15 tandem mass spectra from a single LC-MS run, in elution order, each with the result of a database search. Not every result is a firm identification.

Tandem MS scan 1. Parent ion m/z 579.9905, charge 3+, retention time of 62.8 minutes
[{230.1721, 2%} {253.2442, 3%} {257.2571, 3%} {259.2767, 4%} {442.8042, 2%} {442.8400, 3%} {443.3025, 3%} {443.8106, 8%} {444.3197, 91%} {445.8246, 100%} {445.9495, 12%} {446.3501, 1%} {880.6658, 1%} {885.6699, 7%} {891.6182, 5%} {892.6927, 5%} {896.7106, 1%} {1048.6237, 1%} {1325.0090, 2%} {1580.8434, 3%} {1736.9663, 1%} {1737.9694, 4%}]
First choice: [TMT6plex]-MEK[TMT6plex]PSSVTTSGR - 60% or another sequence or form - 40%
Interpreted peaks: intact tag = 230.1721

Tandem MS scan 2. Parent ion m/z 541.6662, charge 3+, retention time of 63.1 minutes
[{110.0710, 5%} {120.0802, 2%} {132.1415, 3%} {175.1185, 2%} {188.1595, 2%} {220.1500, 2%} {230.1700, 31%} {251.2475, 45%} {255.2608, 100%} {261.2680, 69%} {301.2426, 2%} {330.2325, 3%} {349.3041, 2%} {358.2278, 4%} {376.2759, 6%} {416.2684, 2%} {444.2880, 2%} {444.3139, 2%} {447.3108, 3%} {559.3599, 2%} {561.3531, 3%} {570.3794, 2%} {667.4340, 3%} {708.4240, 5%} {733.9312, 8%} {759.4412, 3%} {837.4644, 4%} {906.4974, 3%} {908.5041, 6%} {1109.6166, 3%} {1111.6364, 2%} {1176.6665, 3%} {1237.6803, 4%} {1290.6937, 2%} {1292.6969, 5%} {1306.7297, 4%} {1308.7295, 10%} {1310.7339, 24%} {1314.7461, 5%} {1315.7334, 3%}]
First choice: [TMT6plex]-QK[TMT6plex]AEFNAK[TMT6plex] - 90%
Bonds covered: 7 of 7
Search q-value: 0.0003
Order taken from the database: none
Interpreted peaks: y(1) = 376.2759; y(2) = 447.3108; y(3) = 561.3531; y(4) = 708.4240; y(5) = 837.4644; y(6) = 908.5041; b(1) = 358.2278; b(6) = 1176.6665; a(1) = 330.2325; imm(F) = 120.0802; intact tag = 230.1700

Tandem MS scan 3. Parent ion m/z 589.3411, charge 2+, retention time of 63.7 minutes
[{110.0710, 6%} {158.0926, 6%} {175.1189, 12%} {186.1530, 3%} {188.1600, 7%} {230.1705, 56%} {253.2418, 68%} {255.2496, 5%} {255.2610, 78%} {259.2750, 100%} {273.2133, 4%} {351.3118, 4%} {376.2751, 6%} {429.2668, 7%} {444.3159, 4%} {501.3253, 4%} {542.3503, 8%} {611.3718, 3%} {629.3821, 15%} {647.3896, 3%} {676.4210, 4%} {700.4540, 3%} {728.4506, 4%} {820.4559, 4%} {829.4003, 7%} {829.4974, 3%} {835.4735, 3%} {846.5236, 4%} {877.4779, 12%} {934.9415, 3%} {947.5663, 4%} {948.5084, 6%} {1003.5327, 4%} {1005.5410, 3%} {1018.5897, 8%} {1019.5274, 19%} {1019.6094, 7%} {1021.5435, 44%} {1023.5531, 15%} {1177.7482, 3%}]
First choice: [TMT6plex]-AGALSVTSSR - 90%
Bonds covered: 8 of 9
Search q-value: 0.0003
Order taken from the database: none
Interpreted peaks: y(1) = 175.1189; y(8) = 820.4559; y(9) = 877.4779; b(3) = 429.2668; b(4) = 542.3503; b(5) = 629.3821; b(6) = 728.4506; b(7) = 829.4974; y(1)-NH3 = 158.0926; b(5)-H2O = 611.3718; a(1) = 273.2133; a(6) = 700.4540; intact tag = 230.1705

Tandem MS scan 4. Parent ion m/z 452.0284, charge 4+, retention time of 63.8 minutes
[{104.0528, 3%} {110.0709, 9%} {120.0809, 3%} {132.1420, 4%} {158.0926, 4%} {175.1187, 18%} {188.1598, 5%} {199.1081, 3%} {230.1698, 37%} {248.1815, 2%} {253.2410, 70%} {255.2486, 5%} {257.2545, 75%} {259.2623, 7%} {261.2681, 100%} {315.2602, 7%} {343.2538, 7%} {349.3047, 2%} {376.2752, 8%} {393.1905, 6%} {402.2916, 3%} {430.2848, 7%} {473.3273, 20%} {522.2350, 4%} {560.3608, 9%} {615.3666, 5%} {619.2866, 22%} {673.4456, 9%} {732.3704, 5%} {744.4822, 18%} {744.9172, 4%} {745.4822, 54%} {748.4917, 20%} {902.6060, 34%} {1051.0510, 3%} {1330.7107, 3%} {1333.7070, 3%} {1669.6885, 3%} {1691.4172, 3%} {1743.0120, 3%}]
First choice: [TMT6plex]-K[TMT6plex]K[TMT6plex]ELPESMR - 90%
Bonds covered: 5 of 8
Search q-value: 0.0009
Order taken from the database: K1-E3, S7-M8
Interpreted peaks: y(1) = 175.1187; y(3) = 393.1905; y(4) = 522.2350; y(5) = 619.2866; y(6) = 732.3704; y(1)-NH3 = 158.0926; imm(M) = 104.0528; intact tag = 230.1698

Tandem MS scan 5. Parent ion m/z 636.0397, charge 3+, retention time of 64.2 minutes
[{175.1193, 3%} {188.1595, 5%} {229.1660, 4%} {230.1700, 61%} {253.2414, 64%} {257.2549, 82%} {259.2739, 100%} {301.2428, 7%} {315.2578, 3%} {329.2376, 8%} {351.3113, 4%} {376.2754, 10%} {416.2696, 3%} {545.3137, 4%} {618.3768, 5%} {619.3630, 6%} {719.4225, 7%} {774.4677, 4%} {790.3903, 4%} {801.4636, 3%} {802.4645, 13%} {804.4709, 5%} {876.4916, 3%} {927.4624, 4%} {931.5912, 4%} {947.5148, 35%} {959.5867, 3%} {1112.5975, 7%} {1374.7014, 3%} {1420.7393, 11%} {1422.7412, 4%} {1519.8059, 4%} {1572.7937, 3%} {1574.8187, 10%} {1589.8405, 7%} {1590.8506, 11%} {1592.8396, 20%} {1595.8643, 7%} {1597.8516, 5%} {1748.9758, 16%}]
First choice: [TMT6plex]-VSEGK[TMT6plex]PMTNQK[TMT6plex] - 90%
Bonds covered: 7 of 10
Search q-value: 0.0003
Order taken from the database: G4-K5, P6-M7, N9-Q10
Interpreted peaks: y(1) = 376.2754; y(3) = 618.3768; y(4) = 719.4225; y(6) = 947.5148; b(1) = 329.2376; b(2) = 416.2696; b(3) = 545.3137; b(5) = 959.5867; a(1) = 301.2428; a(5) = 931.5912; intact tag = 230.1700

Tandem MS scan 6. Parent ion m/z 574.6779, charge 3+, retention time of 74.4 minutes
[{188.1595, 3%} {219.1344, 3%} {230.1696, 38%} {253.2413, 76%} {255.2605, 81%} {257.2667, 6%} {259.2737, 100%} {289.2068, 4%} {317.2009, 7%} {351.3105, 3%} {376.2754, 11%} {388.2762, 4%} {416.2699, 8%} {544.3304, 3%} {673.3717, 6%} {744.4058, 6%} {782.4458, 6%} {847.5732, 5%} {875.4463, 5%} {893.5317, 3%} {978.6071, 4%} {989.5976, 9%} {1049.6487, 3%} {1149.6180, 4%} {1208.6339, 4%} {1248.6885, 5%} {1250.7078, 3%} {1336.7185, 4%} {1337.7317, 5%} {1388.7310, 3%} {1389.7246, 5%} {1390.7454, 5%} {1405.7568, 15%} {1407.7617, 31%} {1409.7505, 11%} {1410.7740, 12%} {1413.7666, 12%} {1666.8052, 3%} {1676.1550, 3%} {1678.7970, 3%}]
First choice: [TMT6plex]-SVQEAMNK[TMT6plex]K[TMT6plex] - 90%
Bonds covered: 7 of 8
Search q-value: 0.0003
Order taken from the database: N7-K8
Interpreted peaks: y(1) = 376.2754; y(3) = 847.5732; y(4) = 978.6071; y(5) = 1049.6487; b(1) = 317.2009; b(2) = 416.2699; b(3) = 544.3304; b(4) = 673.3717; b(5) = 744.4058; b(6) = 875.4463; a(1) = 289.2068; a(2) = 388.2762; intact tag = 230.1696

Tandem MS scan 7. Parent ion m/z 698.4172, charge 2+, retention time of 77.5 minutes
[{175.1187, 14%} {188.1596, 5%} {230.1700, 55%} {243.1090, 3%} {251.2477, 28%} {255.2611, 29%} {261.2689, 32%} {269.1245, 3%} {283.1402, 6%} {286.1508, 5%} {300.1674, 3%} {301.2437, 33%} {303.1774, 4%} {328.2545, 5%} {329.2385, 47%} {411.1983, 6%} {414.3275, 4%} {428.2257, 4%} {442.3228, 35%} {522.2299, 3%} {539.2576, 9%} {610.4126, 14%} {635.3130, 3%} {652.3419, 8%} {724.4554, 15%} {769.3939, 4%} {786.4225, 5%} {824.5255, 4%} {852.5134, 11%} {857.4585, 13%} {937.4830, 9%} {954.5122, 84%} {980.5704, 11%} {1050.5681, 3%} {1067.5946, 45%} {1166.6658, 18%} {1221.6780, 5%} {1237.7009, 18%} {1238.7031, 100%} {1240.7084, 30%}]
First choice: [TMT6plex]-VLPANQQIQR - 99%
Bonds covered: 9 of 9
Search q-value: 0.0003
Order taken from the database: none
Interpreted peaks: y(1) = 175.1187; y(2) = 303.1774; y(6) = 786.4225; y(7) = 857.4585; y(8) = 954.5122; y(9) = 1067.5946; b(1) = 329.2385; b(2) = 442.3228; b(4) = 610.4126; b(5) = 724.4554; b(6) = 852.5134; b(7) = 980.5704; y(2)-NH3 = 286.1508; y(6)-NH3 = 769.3939; y(8)-NH3 = 937.4830; y(9)-NH3 = 1050.5681; a(1) = 301.2437; a(2) = 414.3275; internal-NQ = 243.1090; internal-PAN = 283.1402; internal-PANQ = 411.1983; internal-PANQQ = 539.2576; internal-PANQQI = 652.3419; intact tag = 230.1700

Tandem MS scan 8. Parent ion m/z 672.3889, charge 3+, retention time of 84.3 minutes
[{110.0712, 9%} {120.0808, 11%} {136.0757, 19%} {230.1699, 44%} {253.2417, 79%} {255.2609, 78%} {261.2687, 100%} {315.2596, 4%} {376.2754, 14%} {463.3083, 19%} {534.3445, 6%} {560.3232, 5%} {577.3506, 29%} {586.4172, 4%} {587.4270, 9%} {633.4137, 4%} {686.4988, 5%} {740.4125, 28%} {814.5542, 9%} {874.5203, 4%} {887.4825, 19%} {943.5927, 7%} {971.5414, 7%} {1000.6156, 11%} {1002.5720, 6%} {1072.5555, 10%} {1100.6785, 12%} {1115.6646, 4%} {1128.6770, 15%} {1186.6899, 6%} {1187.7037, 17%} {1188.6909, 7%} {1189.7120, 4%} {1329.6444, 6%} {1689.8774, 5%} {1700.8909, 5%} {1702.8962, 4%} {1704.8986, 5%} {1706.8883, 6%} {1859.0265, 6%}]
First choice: [TMT6plex]-K[TMT6plex]VGAEGQFYNSK[TMT6plex] - 99%
Bonds covered: 10 of 11
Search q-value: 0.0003
Order taken from the database: G3-A4
Interpreted peaks: y(1) = 376.2754; y(2) = 463.3083; y(3) = 577.3506; y(4) = 740.4125; y(5) = 887.4825; y(7) = 1072.5555; b(1) = 587.4270; b(2) = 686.4988; b(4) = 814.5542; b(5) = 943.5927; b(6) = 1000.6156; b(7) = 1128.6770; y(3)-NH3 = 560.3232; a(7) = 1100.6785; imm(F) = 120.0808; imm(Y) = 136.0757; intact tag = 230.1699

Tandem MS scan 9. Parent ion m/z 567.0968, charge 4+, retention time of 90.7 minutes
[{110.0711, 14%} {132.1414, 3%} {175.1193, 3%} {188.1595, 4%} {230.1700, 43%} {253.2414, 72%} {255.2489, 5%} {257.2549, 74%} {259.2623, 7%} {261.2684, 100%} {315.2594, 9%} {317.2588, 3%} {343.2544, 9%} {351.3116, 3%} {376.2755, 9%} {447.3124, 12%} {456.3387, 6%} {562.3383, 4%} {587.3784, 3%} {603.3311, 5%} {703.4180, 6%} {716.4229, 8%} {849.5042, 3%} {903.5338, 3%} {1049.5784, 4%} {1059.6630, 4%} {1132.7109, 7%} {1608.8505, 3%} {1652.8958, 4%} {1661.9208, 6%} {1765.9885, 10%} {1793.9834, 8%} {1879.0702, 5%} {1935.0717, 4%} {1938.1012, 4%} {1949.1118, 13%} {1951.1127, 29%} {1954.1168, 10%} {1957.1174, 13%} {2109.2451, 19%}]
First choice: [TMT6plex]-ILMK[TMT6plex]DEASK[TMT6plex]DAK[TMT6plex] - 90%
Bonds covered: 7 of 11
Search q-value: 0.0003
Order taken from the database: K4-D5, E6-K9
Interpreted peaks: y(1) = 376.2755; y(2) = 447.3124; y(3) = 562.3383; b(1) = 343.2544; b(2) = 456.3387; b(3) = 587.3784; b(5) = 1059.6630; a(1) = 315.2594; intact tag = 230.1700

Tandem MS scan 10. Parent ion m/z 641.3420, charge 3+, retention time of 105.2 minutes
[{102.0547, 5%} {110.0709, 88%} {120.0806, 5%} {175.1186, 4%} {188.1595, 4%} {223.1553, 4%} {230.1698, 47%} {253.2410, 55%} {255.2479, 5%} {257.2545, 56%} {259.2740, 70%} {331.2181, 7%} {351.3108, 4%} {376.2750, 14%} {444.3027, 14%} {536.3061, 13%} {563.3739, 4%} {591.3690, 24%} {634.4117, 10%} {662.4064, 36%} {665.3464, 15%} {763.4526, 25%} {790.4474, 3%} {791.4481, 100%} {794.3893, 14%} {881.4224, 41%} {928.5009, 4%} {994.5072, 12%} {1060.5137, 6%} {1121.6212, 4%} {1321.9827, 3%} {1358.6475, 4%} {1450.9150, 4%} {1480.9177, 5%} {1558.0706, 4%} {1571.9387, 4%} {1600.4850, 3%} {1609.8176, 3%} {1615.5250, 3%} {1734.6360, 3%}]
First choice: [TMT6plex]-TIFAEHLSEEC[Carbamidomethyl]K[TMT6plex] - 99%
Bonds covered: 11 of 11
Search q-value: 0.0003
Order taken from the database: none
Interpreted peaks: y(1) = 376.2750; y(2) = 536.3061; y(3) = 665.3464; y(4) = 794.3893; y(5) = 881.4224; y(6) = 994.5072; b(1) = 331.2181; b(2) = 444.3027; b(3) = 591.3690; b(4) = 662.4064; b(5) = 791.4481; b(6) = 928.5009; a(3) = 563.3739; a(4) = 634.4117; a(5) = 763.4526; imm(E) = 102.0547; imm(H) = 110.0709; imm(F) = 120.0806; intact tag = 230.1698

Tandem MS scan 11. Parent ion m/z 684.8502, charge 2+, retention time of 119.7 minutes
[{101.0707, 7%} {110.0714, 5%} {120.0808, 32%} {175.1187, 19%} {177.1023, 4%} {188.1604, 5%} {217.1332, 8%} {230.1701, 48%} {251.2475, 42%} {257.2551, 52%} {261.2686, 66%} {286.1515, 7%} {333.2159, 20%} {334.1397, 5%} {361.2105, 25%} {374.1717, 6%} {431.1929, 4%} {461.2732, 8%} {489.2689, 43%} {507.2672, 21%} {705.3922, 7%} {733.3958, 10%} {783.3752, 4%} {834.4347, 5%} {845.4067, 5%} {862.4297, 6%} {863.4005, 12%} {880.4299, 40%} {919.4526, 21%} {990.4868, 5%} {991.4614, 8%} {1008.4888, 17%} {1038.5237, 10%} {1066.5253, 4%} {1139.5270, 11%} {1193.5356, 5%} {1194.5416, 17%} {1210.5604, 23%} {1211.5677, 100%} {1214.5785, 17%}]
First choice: [TMT6plex]-MQPFEGFQR - 99%
Bonds covered: 8 of 8
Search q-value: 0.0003
Order taken from the database: none
Interpreted peaks: y(1) = 175.1187; y(4) = 507.2672; y(6) = 783.3752; y(7) = 880.4299; y(8) = 1008.4888; b(1) = 361.2105; b(2) = 489.2689; b(4) = 733.3958; b(5) = 862.4297; b(6) = 919.4526; b(7) = 1066.5253; y(2)-NH3 = 286.1515; y(7)-NH3 = 863.4005; y(8)-H2O = 990.4868; y(8)-NH3 = 991.4614; b(5)-NH3 = 845.4067; a(1) = 333.2159; a(2) = 461.2732; a(4) = 705.3922; a(5) = 834.4347; a(7) = 1038.5237; internal-FEG = 334.1397; internal-PFE = 374.1717; internal-PFEG = 431.1929; imm(Q) = 101.0707; imm(F) = 120.0808; intact tag = 230.1701

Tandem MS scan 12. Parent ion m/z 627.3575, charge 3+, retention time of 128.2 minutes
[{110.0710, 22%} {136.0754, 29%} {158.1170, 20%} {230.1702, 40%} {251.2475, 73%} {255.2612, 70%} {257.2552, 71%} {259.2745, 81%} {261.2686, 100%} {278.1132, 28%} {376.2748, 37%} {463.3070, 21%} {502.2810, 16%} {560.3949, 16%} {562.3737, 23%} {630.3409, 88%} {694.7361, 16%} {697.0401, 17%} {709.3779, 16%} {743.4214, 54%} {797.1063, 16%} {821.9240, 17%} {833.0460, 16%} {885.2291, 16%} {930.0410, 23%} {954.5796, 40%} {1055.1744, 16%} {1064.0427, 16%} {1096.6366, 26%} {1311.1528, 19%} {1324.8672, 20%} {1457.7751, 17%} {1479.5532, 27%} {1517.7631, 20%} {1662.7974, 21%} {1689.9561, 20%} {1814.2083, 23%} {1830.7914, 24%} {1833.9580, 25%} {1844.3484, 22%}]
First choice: [TMT6plex]-SGGAQLLSDM[Oxidation]IVSK[TMT6plex] - 90%
Bonds covered: 6 of 13
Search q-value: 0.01
Order taken from the database: S1-A4, L7-I11
Interpreted peaks: y(1) = 376.2748; y(2) = 463.3070; y(3) = 562.3737; b(4) = 502.2810; b(5) = 630.3409; b(6) = 743.4214; intact tag = 230.1702

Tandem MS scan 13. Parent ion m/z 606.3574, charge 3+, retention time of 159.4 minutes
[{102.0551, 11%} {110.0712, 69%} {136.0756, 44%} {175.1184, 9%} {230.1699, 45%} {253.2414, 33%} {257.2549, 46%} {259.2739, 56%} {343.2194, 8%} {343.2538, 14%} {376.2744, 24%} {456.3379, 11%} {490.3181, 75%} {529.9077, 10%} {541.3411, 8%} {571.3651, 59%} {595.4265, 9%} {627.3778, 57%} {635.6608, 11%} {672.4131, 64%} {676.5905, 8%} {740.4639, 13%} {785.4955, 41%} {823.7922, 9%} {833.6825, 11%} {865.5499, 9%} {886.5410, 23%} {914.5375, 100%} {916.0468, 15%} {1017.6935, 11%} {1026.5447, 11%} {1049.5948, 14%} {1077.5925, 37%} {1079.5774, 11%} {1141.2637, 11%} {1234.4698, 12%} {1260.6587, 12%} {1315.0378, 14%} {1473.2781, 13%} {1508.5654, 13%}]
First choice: [TMT6plex]-LLDTLEYLHNK[TMT6plex] - 99%
Bonds covered: 10 of 10
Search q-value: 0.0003
Order taken from the database: none
Interpreted peaks: y(1) = 376.2744; y(2) = 490.3181; y(3) = 627.3778; y(4) = 740.4639; b(1) = 343.2538; b(2) = 456.3379; b(3) = 571.3651; b(4) = 672.4131; b(5) = 785.4955; b(6) = 914.5375; b(7) = 1077.5925; a(6) = 886.5410; imm(E) = 102.0551; imm(H) = 110.0712; imm(Y) = 136.0756; intact tag = 230.1699

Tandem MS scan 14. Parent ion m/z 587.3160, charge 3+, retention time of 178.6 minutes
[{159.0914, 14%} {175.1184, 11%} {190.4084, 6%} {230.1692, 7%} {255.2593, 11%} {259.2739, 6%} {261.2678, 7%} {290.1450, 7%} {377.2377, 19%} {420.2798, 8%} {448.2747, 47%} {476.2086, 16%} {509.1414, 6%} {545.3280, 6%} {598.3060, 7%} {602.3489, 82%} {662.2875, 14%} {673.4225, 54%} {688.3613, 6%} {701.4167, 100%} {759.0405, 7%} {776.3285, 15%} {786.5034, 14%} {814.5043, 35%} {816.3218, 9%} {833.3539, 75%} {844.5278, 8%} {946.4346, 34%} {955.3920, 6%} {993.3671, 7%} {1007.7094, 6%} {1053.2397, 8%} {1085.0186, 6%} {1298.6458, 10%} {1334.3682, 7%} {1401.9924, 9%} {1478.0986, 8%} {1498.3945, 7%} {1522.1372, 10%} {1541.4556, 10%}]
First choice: [TMT6plex]-FAPGVLIGNWGEDR - 99%
Bonds covered: 12 of 13
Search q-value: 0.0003
Order taken from the database: G11-E12
Interpreted peaks: y(1) = 175.1184; y(2) = 290.1450; y(4) = 476.2086; y(5) = 662.2875; y(6) = 776.3285; y(7) = 833.3539; y(8) = 946.4346; b(1) = 377.2377; b(2) = 448.2747; b(3) = 545.3280; b(4) = 602.3489; b(5) = 701.4167; b(6) = 814.5043; y(7)-NH3 = 816.3218; a(2) = 420.2798; a(5) = 673.4225; a(6) = 786.5034; imm(W) = 159.0914; intact tag = 230.1692

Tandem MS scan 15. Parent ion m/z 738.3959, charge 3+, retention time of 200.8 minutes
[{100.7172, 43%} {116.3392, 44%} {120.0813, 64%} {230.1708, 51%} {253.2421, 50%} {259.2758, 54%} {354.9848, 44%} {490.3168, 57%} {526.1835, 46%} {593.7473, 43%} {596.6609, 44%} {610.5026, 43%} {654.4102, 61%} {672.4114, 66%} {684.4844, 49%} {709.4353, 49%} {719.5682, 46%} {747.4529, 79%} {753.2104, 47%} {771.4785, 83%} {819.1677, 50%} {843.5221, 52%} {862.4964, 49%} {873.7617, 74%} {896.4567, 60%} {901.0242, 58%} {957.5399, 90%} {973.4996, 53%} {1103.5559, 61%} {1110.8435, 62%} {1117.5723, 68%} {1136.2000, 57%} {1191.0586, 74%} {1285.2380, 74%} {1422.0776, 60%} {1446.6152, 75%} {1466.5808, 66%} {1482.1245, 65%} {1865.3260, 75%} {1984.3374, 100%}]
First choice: [TMT6plex]-LLDTVADC[Carbamidomethyl]MAFGSLNK[TMT6plex] - 90%
Bonds covered: 6 of 15
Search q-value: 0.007
Order taken from the database: L1-T4, A6-D7, M9-F11, G12-L14, N15-K16
Interpreted peaks: y(2) = 490.3168; y(5) = 747.4529; b(4) = 672.4114; b(5) = 771.4785; b(7) = 957.5399; b(8) = 1117.5723; imm(F) = 120.0813; intact tag = 230.1708

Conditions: The sample material stems from Mytilus galloprovincialis. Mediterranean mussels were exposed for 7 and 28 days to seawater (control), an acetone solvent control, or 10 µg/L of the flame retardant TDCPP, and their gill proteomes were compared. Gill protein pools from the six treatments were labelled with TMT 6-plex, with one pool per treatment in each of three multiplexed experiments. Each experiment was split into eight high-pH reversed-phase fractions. Experimental condition: run type: fraction series; material: gills; mixed conditions: control, solvent control (acetone) and TDCPP 10 µg/L at 7 and 28 days; extract: high pH reversed-phase peptide fraction; fraction: fraction 6. Proteins were proteolysed with trypsin. Measurements were performed with LTQ Orbitrap Elite as the instrument.